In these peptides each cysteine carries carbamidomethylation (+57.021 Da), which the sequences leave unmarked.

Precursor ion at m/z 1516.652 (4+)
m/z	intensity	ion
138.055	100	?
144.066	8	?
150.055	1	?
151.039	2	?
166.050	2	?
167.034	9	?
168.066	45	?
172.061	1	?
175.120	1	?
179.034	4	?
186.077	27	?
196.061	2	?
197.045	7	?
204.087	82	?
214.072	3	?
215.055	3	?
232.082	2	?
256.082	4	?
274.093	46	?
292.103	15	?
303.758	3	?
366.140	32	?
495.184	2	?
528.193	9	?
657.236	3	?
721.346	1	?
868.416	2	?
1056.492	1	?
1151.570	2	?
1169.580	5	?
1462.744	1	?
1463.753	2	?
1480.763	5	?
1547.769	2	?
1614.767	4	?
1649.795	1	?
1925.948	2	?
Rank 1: no reliable match

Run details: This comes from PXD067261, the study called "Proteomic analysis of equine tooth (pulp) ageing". Sample: Equus caballus. Sample details: material: dental pulp of cheek tooth; extract: guanidine hydrochloride extract. Protease for the digest: trypsin. The mass spectrometer was Q Exactive HF.